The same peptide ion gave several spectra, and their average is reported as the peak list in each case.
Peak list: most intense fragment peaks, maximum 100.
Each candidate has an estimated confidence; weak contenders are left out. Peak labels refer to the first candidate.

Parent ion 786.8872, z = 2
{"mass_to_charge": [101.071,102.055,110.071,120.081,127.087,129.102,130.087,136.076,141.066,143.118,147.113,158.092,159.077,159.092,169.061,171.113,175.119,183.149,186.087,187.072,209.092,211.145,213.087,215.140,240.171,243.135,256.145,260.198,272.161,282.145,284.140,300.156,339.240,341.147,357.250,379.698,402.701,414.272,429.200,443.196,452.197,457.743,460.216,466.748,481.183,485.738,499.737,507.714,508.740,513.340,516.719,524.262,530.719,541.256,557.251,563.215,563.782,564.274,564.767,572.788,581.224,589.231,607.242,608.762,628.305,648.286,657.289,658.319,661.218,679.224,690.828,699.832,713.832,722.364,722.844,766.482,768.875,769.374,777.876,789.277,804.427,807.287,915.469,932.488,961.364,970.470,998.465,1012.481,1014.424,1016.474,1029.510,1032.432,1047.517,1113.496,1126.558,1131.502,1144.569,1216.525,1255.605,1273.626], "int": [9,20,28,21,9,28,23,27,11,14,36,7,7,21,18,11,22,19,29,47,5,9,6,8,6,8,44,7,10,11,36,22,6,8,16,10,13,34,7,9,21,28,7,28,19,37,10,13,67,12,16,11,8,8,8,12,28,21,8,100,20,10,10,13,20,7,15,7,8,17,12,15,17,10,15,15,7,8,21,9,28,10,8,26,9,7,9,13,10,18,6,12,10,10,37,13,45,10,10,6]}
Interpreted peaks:
147.113 y1
260.198 y2
357.250 y3
414.272 y4
513.340 y5
766.482 y8
1047.517 y10
524.262 y10^2
1144.569 y11
572.788 y11^2
1273.626 y12
722.364 y14^2
187.072 b2
300.156 b3
429.200 b4
679.224 b6
807.287 b7
961.364 b9
1216.525 b12
129.102 y1-H2O
130.087 y1-NH3
339.240 y3-H2O
1029.510 y10-H2O
1126.558 y11-H2O
563.782 y11-H2O^2
564.274 y11-NH3^2
1255.605 y12-H2O
628.305 y12-H2O^2
169.061 b2-H2O
282.145 b3-H2O
661.218 b6-H2O
789.277 b7-H2O
102.055 a1
159.077 a2
272.161 a3
777.876 precursor-H2O^2
143.118 int GI-CO
171.113 int GI
183.149 int PI-CO
211.145 int PI
215.140 int IE-CO
243.135 int IE
101.071 Imm-Q
564.767 y11-NH3^2+i
Putative peptide: EGIEPDQPGVVGPIK + a potassium ion in place of a proton (+37.956 Da) (site open) (almost certain, 99%)
From protein: Aconitate hydratase B (acnB, P36683)

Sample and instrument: Material from Escherichia coli was analysed. Frag. method: HCD.